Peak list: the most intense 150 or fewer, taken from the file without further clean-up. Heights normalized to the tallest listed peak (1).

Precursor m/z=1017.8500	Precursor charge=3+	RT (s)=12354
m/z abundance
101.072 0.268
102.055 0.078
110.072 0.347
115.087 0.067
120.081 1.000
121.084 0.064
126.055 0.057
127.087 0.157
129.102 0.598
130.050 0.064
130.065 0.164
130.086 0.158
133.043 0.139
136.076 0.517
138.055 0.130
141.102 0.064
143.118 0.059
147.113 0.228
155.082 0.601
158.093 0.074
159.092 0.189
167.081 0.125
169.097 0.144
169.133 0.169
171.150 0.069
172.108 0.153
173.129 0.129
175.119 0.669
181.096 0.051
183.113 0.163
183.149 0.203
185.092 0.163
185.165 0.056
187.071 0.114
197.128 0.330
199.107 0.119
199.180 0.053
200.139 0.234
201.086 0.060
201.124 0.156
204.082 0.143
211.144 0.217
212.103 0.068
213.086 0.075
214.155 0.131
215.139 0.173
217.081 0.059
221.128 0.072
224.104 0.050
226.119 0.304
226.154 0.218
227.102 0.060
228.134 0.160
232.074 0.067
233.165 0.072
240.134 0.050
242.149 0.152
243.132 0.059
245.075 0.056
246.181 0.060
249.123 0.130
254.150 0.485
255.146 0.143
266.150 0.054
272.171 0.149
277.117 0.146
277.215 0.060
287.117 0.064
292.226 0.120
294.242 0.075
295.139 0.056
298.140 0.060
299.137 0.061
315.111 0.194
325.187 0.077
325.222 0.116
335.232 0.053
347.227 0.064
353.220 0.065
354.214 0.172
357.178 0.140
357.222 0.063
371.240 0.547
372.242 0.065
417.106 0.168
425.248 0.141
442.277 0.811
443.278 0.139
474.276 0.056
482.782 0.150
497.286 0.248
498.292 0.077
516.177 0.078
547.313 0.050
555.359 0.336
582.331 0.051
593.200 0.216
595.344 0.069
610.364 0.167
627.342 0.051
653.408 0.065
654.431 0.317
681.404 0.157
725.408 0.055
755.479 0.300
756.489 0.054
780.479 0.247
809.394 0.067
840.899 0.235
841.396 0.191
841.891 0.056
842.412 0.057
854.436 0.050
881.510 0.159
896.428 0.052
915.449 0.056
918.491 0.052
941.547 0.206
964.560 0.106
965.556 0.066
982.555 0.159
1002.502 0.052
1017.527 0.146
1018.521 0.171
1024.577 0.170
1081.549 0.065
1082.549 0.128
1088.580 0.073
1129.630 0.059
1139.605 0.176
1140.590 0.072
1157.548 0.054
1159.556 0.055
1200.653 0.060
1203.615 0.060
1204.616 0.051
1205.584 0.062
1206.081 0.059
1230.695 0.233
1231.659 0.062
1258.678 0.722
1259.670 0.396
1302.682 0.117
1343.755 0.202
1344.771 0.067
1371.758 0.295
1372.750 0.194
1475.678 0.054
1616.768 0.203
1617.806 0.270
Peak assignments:
| m/z | ion |
|---|---|
| 101.07 | Imm-Q |
| 102.06 | Imm-E |
| 120.08 | Imm-F |
| 121.08 | Imm-F isotope |
| 127.09 | internal PG-CO |
| 133.04 | Imm-C(cam) |
| 136.08 | Imm-Y |
| 141.10 | internal AP-CO |
| 155.08 | internal PG |
| 158.09 | y1-NH3+ |
| 159.09 | Imm-W |
| 169.10 | internal AP |
| 169.13 | internal PV-CO |
| 173.13 | a2+ |
| 175.12 | y1+ |
| 183.11 | b2-H2O+ |
| 183.15 | internal LP-CO |
| 197.13 | internal PV |
| 200.14 | internal QV-CO |
| 201.12 | b2+ |
| 211.14 | internal LP |
| 215.14 | internal EL-CO |
| 221.13 | internal TF-CO |
| 226.12 | internal PQ |
| 228.13 | internal QV |
| 243.13 | internal EL |
| 249.12 | internal TF |
| 277.12 | internal FE |
| 315.11 | internal PGC[Carbamidomethyl] |
| 325.19 | internal PQV |
| 354.21 | y3-NH3+ |
| 357.22 | b3+ |
| 371.24 | y3+ |
| 372.24 | y3+ isotope |
| 425.25 | y4-NH3+ |
| 442.28 | y4+ |
| 443.28 | y4+ isotope |
| 482.78 | b9-H2O++ |
| 555.36 | y5+ |
| 582.33 | b5+ |
| 593.20 | internal PGC[Carbamidomethyl]YD |
| 653.41 | a6+ |
| 654.43 | y6+ |
| 681.40 | b6+ |
| 755.48 | y7+ |
| 756.49 | y7+ isotope |
| 780.48 | b7+ |
| 840.90 | y14++ |
| 841.40 | y14++ isotope |
| 841.89 | y14++ 2nd isotope |
| 881.51 | b8+ |
| 941.55 | y8+ |
| 964.56 | b9-H2O+ |
| 965.56 | b9-H2O+ isotope |
| 982.56 | b9+ |
| 1088.58 | y9+ |
| 1129.63 | b10+ |
| 1203.62 | y10+ |
| 1204.62 | y10+ isotope |
| 1258.68 | b11+ |
| 1302.68 | y11-CH4SO+ |
| 1371.76 | b12+ |
| 1372.75 | b12+ isotope |
Top hit: SIRPQVVTTFELPGC[Carbamidomethyl]YDM[Oxidation]WTVIAPVR - 0.99
Mods: carbamidomethylation on C15 and oxidation on M18
Explained intensity: 57%
Cleavages seen: 19 of 25
Source protein: Cleavage and polyadenylation specificity factor subunit 1 (CPSF1, Q10570)
Residues: 518-543
Protein's organism: Homo sapiens
Stretches of unproven order: S1-I2, P4-Q5, P13-Y16, P24-V25

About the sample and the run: Origin (species): Homo sapiens. The sample: material: peripheral blood mononuclear cells; treatment: inflammatory stimulation; extract: nuclear proteins; method: Q Exactive LC-MS/MS. Digestion was done with trypsin. Peptide fragmentation: HCD.